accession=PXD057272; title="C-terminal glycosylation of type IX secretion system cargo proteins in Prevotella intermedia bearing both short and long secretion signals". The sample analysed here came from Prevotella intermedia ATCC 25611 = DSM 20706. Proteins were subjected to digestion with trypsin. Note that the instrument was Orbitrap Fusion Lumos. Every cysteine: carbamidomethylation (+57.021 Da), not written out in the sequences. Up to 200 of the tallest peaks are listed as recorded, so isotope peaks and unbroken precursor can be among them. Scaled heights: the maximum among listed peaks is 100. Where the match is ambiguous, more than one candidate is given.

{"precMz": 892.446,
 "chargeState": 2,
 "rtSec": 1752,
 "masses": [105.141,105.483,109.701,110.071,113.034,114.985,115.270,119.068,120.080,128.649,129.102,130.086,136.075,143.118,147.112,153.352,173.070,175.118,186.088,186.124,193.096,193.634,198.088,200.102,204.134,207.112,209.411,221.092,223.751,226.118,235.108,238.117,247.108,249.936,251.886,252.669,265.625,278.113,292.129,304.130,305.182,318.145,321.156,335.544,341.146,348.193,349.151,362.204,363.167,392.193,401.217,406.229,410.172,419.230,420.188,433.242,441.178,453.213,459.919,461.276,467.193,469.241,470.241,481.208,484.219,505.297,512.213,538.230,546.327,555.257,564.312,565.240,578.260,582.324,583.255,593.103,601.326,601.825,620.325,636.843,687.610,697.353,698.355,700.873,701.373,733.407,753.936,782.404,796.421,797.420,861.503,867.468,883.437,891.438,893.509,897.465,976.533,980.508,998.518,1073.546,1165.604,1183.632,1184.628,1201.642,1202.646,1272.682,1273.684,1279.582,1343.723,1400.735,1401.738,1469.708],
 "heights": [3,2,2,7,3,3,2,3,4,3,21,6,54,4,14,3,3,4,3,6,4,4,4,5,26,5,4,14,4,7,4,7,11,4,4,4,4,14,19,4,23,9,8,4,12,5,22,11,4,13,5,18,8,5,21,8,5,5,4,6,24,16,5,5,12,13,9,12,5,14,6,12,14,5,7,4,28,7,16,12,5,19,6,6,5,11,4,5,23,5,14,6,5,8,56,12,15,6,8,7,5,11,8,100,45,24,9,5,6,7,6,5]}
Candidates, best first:
- YGYGAAPQDKLDVTTGK, 99%
Mods: none
Monoisotopic mass: 1782.8788 Da
Intensity explained: 62%
Backbone bonds with an ion: 14 of 16
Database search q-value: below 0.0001
Precursor neutral mass: 1782.877 Da
Order not fixed by the main ion series: Y1-G2, P7-Q8
Annotation:
* 147.112 = y1
* 204.134 = y2
* 305.182 = y3
* 406.229 = y4
* 505.297 = y5
* 620.325 = y6
* 733.407 = y7
* 861.503 = y8
* 976.533 = y9
* 1201.642 = y11
* 601.326 = y11^2
* 1272.682 = y12
* 636.843 = y12^2
* 1343.723 = y13
* 1400.735 = y14
* 700.873 = y14^2
* 782.404 = y15^2
* 221.092 = b2
* 441.178 = b4
* 512.213 = b5
* 583.255 = b6
* 1279.582 = b12
* 129.102 = y1-H2O
* 130.086 = y1-NH3
* 186.124 = y2-H2O
* 1183.632 = y11-H2O
* 565.240 = b6-H2O
* 193.096 = a2
* 484.219 = a5
* 555.257 = a6
* 883.437 = precursor-H2O^2
* 200.102 = int. GAA
* 226.118 = int. PQ
* 278.113 = int. GYG
* 292.129 = int. YGA
* 341.146 = int. PQD
* 349.151 = int. GYGA
* 363.167 = int. YGAA
* 469.241 = int. PQDK
* 582.324 = int. PQDKL
* 697.353 = int. PQDKLD
* 136.075 = Imm-Y
* 470.241 = int. PQDK 13C
* 601.825 = y11^2 13C
* 698.355 = int. PQDKLD 13C
* 701.373 = y14^2 13C
* 1184.628 = y11-H2O 13C
* 1202.646 = y11 13C
* 1273.684 = y12 13C
* 1401.738 = y14 13C